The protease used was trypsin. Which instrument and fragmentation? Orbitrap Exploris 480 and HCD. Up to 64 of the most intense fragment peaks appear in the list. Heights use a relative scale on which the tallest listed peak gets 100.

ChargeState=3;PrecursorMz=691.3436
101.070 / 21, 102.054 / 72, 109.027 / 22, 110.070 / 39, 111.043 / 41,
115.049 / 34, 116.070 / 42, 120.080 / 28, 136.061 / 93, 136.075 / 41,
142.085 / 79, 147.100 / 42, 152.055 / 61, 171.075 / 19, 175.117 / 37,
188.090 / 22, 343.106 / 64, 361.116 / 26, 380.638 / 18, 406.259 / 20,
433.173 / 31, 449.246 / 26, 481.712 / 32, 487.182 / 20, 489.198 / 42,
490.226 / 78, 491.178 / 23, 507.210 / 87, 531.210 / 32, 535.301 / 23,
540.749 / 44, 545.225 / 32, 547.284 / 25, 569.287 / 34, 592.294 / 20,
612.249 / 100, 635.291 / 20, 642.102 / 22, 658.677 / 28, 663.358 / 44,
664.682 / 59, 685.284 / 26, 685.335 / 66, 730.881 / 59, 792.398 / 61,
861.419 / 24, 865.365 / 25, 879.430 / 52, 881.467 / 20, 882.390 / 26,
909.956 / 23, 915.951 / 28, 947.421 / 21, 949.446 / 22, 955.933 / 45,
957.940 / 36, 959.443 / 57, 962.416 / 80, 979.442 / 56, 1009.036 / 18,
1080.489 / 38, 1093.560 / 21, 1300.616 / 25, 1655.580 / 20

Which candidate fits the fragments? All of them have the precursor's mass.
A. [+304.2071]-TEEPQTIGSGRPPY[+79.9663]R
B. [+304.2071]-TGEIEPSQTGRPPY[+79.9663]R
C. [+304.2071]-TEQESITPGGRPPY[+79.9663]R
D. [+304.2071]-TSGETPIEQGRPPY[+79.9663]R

C

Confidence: secure, 99%
Matched peaks: y(1)+ (175.117), y(4)+ (612.249), y(7)+ (882.390), y(8)+ (979.442), y(8)++ (490.226), y(9)+ (1080.489), y(9)++ (540.749), b(1)+ (406.259), b(2)+ (535.301), b(3)+ (663.358), b(4)+ (792.398), b(5)+ (879.430), b(7)+ (1093.560), b(11)++ (730.881), b(14)++ (949.446), y(7)-NH3+ (865.365), y(8)-NH3+ (962.416), y(8)-NH3++ (481.712), b(5)-H2O+ (861.419), prec-H3PO4+++ (658.677), prec-H2O+++ (685.335), immonium Q (101.070), immonium E (102.054), immonium Y (136.075)